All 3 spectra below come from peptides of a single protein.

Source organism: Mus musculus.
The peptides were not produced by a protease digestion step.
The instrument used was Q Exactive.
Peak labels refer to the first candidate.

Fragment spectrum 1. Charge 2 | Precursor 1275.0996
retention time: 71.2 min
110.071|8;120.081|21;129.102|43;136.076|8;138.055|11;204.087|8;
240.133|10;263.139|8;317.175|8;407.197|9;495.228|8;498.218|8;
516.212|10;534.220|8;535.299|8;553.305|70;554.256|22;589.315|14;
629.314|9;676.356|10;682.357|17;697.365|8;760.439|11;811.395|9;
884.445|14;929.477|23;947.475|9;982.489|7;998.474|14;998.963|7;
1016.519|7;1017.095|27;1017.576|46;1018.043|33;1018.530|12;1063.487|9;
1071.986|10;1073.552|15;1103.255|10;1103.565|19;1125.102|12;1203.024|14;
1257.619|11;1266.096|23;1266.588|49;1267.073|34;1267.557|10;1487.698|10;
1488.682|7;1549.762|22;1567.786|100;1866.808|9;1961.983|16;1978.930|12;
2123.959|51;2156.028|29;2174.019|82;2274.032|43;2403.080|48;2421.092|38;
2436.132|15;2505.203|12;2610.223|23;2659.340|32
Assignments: 407.20 = y(3)+ +MEK | 554.26 = y(4)+ +F | 682.36 = y(5)+ +K | 811.40 = y(6)+ +E | 1487.70 = y(11)+ | 2174.02 = y(17)+ | 2436.13 = y(19)+ +FD | 534.22 = b(5)+ | 947.48 = b(8)+ +WKV | 998.47 = b(16)++ | 1071.99 = b(17)++ +F | 2274.03 = b(18)+ +M | 2403.08 = b(19)+ +E | 129.10 = y(1)-H2O+ | 2156.03 = y(17)-H2O+ | 516.21 = b(5)-H2O+ | 1978.93 = b(16)-NH3+ | 1063.49 = b(17)-NH3++ | 1266.10 = p-H2O++ | 1266.59 = p-NH3++ | 120.08 = F immonium | 136.08 = Y immonium
Call: (+42.01)-AFDGTWKVDRNENYEKFMEK, 0.90

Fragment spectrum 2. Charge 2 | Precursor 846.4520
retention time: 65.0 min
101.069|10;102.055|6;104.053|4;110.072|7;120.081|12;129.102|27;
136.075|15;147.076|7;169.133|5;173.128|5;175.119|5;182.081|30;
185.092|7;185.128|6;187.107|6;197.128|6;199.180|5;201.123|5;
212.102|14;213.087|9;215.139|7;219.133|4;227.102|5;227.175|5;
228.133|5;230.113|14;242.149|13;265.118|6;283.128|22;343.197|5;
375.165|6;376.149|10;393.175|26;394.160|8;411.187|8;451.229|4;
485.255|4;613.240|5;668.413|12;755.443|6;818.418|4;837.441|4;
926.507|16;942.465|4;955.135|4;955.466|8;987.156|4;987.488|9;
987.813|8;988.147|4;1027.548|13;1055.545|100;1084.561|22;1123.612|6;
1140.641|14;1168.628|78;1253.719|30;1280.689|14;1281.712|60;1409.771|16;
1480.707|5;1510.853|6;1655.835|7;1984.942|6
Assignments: 182.08 = y(1)+ +Y | 283.13 = y(2)+ +T | 411.19 = y(3)+ +Q | 185.13 = b(2)+ +IA | 668.41 = b(6)+ | 755.44 = b(7)+ +S | 926.51 = b(9)+ +GN | 1055.55 = b(10)+ +E | 1168.63 = b(11)+ +L | 1281.71 = b(12)+ +I | 1409.77 = b(13)+ +Q | 265.12 = y(2)-H2O+ | 393.18 = y(3)-H2O+ | 394.16 = y(3)-NH3+ | 1027.55 = a(10)+ | 1140.64 = a(11)+ | 1253.72 = a(12)+ | 837.44 = p-H2O++ | 187.11 = int(VS) | 199.18 = int(LI-CO) | 212.10 = int(QT-H2O) | 227.18 = int(LI) | 230.11 = int(QT) | 242.15 = int(IQ) | 343.20 = int(IQT) | 102.06 = E immonium | 136.08 = Y immonium
Call: IAVREVSGNELIQTY, 0.99

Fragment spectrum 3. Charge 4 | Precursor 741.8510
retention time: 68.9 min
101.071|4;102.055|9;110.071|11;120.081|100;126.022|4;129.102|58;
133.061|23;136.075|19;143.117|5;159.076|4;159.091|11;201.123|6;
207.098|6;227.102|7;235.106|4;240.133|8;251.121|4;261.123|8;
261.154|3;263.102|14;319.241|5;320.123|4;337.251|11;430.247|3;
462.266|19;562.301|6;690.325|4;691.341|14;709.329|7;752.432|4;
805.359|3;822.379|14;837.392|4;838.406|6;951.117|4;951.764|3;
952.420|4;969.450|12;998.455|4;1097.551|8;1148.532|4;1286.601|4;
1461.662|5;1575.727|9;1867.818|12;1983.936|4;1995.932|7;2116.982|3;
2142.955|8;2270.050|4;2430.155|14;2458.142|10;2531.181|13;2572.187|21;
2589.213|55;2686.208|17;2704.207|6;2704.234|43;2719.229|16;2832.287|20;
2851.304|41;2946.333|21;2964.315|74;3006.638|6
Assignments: 133.06 = y(1)+ +N | 562.30 = y(5)+ | 691.34 = y(6)+ +E | 822.38 = y(7)+ +M | 969.45 = y(8)+ +F | 1097.55 = y(9)+ +K | 2116.98 = y(17)+ | 2589.21 = y(21)+ | 2704.23 = y(22)+ +D | 2851.30 = y(23)+ +F | 951.12 = y(23)+++ | 261.12 = b(2)+ +(+42.01)-AF | 1461.66 = b(12)+ | 1575.73 = b(13)+ +N | 1867.82 = b(15)+ +YE | 1995.93 = b(16)+ +K | 998.46 = b(16)++ | 2142.96 = b(17)+ +F | 2531.18 = b(20)+ +MEK | 2719.23 = b(22)+ +MG | 2832.29 = b(23)+ +I | 805.36 = y(7)-NH3+ | 952.42 = y(8)-NH3+ | 2572.19 = y(21)-NH3+ | 1286.60 = y(21)-NH3++ | 2686.21 = y(22)-H2O+ | 159.08 = int(GT) | 235.11 = int(FD-CO) | 263.10 = int(FD) | 320.12 = int(FDG) | 430.25 = int(KMGI) | 102.06 = E immonium | 120.08 = F immonium | 136.08 = Y immonium | 159.09 = W immonium
Call: (+42.01)-AFDGTWKVDRNENYEKFMEKMGIN, 0.90

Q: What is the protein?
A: Fatty acid-binding protein, intestinal (Fabp2, P55050).

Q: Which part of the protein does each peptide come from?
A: AFDGTWKVDRNENYEKFMEK (2-21), AFDGTWKVDRNENYEKFMEKMGIN (2-25), IAVREVSGNELIQTY (104-118).

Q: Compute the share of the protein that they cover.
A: Out of 132 residues, 39; that is 30%.